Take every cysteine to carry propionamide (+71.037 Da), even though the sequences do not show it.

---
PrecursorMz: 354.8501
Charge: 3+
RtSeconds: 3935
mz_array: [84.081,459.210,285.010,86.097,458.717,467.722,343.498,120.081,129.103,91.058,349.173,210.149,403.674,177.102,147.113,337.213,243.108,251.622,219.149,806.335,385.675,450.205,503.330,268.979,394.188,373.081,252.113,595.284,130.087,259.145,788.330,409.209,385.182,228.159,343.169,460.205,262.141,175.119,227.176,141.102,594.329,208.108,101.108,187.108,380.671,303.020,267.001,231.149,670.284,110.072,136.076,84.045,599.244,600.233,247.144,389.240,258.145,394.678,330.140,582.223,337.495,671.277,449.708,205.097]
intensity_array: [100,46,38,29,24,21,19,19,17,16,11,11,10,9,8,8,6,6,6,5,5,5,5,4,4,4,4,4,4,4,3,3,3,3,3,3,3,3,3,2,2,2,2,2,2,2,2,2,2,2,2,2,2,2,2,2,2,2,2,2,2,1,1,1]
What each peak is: 147.113 y1 | 394.188 y7^2 | 467.722 y8^2 | 385.182 b7^2 | 458.717 b8^2 | 129.103 y1-H2O | 130.087 y1-NH3 | 600.233 y5-NH3 | 670.284 y6-H2O | 671.277 y6-NH3 | 385.675 y7-NH3^2 | 459.210 y8-NH3^2 | 259.145 b2-NH3 | 582.223 b5-NH3 | 449.708 b8-H2O^2 | 450.205 b8-NH3^2 | 101.108 a1 | 349.173 precursor-NH3^3 | 84.081 immonium K-NH3 | 86.097 immonium L/I | 120.081 immonium F
Shortlist:
- KFVADGIFK + a calcium ion in place of two protons (+37.947 Da) (site open) (fairly confident)
Source protein: Small ribosomal subunit protein uS3 (RPS3, P23396)
Residues: 10-18
Precursor neutral mass: 1061.528 Da

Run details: The sample is from Homo sapiens. The study examines how H3.3K27M oncohistones drive CREB5/ID1 expression to sustain stem-like states in diffuse intrinsic pontine glioma cells, and how CREB5 cooperates with BRG1. Flag-tag immunoprecipitation coupled with mass spectrometry was used to identify interaction partners of a Flag-tagged bait, compared with an empty-vector control. Sample details: material: anti-Flag immunoprecipitate from whole-cell lysate; extract: Flag affinity pull-down, SDS-PAGE gel bands. The digest was prepared with trypsin. The instrument in this experiment was Q Exactive HF; ions were fragmented by HCD.